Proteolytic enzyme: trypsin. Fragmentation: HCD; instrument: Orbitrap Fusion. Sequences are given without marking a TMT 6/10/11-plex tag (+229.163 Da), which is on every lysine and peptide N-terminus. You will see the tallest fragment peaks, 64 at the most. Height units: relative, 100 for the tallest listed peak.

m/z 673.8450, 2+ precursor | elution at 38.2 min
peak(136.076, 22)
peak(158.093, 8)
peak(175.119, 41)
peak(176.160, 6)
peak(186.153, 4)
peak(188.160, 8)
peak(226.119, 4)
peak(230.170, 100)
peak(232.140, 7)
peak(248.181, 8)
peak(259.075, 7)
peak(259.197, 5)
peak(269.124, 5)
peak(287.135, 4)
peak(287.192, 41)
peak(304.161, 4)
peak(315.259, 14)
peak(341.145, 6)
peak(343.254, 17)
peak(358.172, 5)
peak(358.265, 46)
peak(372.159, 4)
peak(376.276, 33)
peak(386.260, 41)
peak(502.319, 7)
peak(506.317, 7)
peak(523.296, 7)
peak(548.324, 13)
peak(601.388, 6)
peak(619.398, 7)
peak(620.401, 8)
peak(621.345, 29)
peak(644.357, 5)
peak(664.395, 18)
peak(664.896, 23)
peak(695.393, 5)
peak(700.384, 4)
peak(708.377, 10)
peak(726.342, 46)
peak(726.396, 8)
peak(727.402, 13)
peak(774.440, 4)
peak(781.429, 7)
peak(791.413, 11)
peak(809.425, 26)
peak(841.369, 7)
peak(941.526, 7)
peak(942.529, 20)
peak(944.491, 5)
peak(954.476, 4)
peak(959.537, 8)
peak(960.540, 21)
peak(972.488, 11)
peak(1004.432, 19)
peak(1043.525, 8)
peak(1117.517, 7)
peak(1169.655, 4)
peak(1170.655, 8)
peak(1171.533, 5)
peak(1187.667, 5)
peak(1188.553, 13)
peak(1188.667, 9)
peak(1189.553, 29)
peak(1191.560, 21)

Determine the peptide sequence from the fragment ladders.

A neutral mass of 1345.675 Da follows from the precursor at m/z 673.8450 with charge 2+.

y ladder, starting at 19.018 for water plus a proton, read from the C-terminus:
y1 175.119: +156.101 = R
y2 304.161: +129.042 = E
y 726.342: +422.181 = a gap that this step does not resolve
y 841.369: +115.027 = D
y 1004.432: +163.063 = Y
Mass difference, last y ion to MH+: 342.25 = L/I with the terminal +229.16

Starting from a proton (1.007), the b series reads from the N-terminus:
b1 343.254: +342.247 = L/I with the terminal +229.16
b2 506.317: +163.063 = Y
b3 621.345: +115.028 = D
b4 708.377: +87.032 = S
b5 809.425: +101.048 = T
b6 972.488: +163.063 = Y
b7 1043.525: +71.037 = A
The whole peptide (MH+ - H2O) lies 285.15 above the last b ion, matching a mass that would fit E + R, or V + W

Record: peptide LYDSTYAER, matched; mass 1345.672 Da, calculated. The steps do not tell L from I, so the letters chosen there are not shown by the ladders.

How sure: secure
Fragment annotation: 175.12 -> y1; 304.16 -> y2; 726.34 -> y6; 841.37 -> y7; 1004.43 -> y8; 343.25 -> b1; 506.32 -> b2; 621.35 -> b3; 708.38 -> b4; 809.43 -> b5; 972.49 -> b6; 1043.53 -> b7; 158.09 -> y1-NH3; 287.14 -> y2-NH3; 358.17 -> y3-NH3; 791.41 -> b5-H2O; 954.48 -> b6-H2O; 315.26 -> a1; 781.43 -> a5; 944.49 -> a6; 136.08 -> imm(Y); 230.17 -> cleaved tag